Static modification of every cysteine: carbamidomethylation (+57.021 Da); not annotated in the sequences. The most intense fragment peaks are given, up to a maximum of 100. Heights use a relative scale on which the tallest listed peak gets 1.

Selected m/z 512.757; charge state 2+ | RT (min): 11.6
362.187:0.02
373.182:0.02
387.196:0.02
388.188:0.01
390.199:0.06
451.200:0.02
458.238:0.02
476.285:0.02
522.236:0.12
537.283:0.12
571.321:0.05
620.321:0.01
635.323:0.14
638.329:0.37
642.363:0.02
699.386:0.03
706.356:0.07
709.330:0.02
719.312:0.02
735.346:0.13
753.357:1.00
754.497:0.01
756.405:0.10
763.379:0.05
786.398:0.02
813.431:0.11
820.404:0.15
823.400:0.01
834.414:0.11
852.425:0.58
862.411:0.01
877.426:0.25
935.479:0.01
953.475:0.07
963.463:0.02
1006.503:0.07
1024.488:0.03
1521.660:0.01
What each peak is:
m/z 537.283: y4
m/z 638.329: y5 +T
m/z 753.357: y6 +D
m/z 852.425: y7 +V
m/z 953.475: y8 +T
m/z 373.182: y3-NH3
m/z 620.321: y5-H2O
m/z 735.346: y6-H2O
m/z 834.414: y7-H2O
Peptide call: ATVDTFNTR
Est. probability: 0.99
Elemental formula: C43H69N13O16; Monoisotopic mass: 1023.4985 Da; Cleavages seen: 5 of 8; Observed mass: 1023.499 Da; Residues whose order the peaks leave open: F6-R9

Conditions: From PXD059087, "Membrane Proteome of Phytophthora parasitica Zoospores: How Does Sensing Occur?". Taxonomy: Phytophthora nicotianae. Flagella and cell bodies separated, membrane proteins enriched (Mem-PER kit), SDS-PAGE gel bands trypsin-digested, C18 desalted; nanoElute C18 Aurora column, timsTOF Pro, positive DDA-PASEF, PEAKS label-free quantification. Experimental condition: material: zoospore flagella membrane fraction; time: zoospore stage; medium: V8 liquid medium, then 2% water agar for 7 days, zoospores released in water; extract: membrane-enriched (Mem-PER), SDS-PAGE gel band in-gel tryptic digest. Protein digestion was performed with trypsin. Mass spectrometer: timsTOF Pro.